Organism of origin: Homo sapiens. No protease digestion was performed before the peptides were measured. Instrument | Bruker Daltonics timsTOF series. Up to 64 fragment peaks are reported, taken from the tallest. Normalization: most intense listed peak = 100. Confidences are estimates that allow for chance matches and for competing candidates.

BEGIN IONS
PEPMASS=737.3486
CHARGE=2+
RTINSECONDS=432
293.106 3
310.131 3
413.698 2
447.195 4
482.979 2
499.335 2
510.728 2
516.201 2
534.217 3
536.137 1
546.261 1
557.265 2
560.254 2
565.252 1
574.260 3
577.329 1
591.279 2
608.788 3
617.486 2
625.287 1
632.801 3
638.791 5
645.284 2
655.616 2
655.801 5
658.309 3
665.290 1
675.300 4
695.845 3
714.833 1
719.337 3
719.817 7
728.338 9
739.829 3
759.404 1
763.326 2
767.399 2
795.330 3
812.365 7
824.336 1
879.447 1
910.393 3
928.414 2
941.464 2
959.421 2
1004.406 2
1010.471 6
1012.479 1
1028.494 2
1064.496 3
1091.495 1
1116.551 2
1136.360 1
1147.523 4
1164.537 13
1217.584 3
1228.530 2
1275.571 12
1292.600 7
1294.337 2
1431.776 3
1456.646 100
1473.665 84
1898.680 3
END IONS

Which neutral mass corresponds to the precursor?
The value is 1472.683 Da, the product of (m/z − 1.00728) and 2.

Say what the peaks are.
293.11 y2-NH3, 310.13 y2, 447.20 y3, 516.20 b4-H2O, 534.22 b4, 546.26 y4, 574.26 b9-NH3(2+), 608.79 y9(2+), 645.28 b5-NH3, 675.30 y5, 728.34 p-H2O(2+), 795.33 y6-NH3, 812.37 y6, 910.39 b7-H2O, 928.41 b7, 1010.47 b8-NH3, 1147.52 b9-NH3, 1164.54 b9, 1275.57 b10-NH3, 1292.60 b10, 1473.67 p

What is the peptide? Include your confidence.
QEFEKHEVHQY
Match confidence: probable

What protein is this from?
Dual specificity protein phosphatase 22 (DUSP22, Q9NRW4), residues 136 to 146.

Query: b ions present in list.
b4, b7, b9 and b10.

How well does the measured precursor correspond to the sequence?
The calculated value is m/z 737.3415, and the resulting error is +9.6 ppm.

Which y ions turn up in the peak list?
y2, y3, y4, y5, y6 and y9.